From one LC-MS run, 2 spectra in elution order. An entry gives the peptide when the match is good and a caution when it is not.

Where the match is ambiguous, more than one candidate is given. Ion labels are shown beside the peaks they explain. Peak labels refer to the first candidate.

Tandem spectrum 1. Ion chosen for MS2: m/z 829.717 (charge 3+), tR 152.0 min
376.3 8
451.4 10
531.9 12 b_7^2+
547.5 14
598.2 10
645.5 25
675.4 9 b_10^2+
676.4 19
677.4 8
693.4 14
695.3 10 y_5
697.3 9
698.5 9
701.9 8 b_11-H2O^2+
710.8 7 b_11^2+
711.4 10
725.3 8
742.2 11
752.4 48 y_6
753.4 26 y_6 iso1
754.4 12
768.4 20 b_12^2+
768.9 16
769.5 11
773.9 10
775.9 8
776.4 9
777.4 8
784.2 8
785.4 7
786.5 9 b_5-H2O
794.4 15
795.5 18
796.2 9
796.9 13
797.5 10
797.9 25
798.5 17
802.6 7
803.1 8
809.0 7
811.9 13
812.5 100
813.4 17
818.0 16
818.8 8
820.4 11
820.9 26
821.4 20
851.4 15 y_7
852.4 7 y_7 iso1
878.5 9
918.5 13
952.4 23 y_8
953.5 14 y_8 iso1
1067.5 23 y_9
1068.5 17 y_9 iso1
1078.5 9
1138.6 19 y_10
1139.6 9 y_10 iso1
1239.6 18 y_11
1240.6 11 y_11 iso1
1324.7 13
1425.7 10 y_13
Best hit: AGNEK(+304.21)EEGETADTVGC(+57.02)C(+57.02)SLR, 90%
Modified residues: a TMTpro tag on K5, carbamidomethylation on C16 and carbamidomethylation on C17
Chemical formula: C92[13C]7H164N28[15N]2O40S2
Neutral mass: 2486.129 Da

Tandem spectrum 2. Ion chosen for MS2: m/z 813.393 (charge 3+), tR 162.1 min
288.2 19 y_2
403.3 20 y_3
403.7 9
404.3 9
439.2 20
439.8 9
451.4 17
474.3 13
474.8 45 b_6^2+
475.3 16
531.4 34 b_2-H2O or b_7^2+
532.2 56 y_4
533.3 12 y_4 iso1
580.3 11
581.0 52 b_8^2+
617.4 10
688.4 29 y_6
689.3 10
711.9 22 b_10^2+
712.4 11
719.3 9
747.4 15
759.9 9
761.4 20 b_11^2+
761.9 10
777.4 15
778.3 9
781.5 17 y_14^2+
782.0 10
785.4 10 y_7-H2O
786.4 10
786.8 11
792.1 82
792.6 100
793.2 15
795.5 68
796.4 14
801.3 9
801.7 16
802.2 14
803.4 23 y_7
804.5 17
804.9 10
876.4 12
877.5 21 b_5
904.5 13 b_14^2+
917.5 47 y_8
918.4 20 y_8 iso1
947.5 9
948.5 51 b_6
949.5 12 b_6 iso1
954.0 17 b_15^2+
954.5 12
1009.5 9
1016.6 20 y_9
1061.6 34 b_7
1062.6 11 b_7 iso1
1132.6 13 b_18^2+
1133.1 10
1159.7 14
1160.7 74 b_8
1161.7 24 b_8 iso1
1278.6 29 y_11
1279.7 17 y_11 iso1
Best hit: (+304.21)-DQ(+0.98)QEAALVDM(+15.99)VNDGVEDLR, 50% or (+304.21)-DQQ(+0.98)EAALVDM(+15.99)VNDGVEDLR, 45%
Localization is not certain.
Neutral mass: 2437.157 Da

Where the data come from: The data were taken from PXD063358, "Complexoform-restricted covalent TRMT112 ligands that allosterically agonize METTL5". The biological source of the sample is Homo sapiens. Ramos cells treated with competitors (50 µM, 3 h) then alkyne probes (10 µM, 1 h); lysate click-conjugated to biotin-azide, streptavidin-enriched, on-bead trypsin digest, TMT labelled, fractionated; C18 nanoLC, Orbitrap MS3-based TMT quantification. Experimental condition: strain: Ramos; material: cells; extract: streptavidin enrichment of probe-labelled proteins (protein-directed ABPP); method: TMT multiplex, MS3, Orbitrap; multiplexed conditions: DMSO or competitors FWG-1A, FWG-1B, FWG-2A, FWG-2B (50 µM, 3 h) followed by alkyne probes FWG-3A, FWG-3B, FWG-4A, FWG-4B (10 µM, 1 h); fraction: 02. Digestion was done with trypsin. Dissociation method: CID. Fragment masses are of low resolution, good to about 0.5 m/z.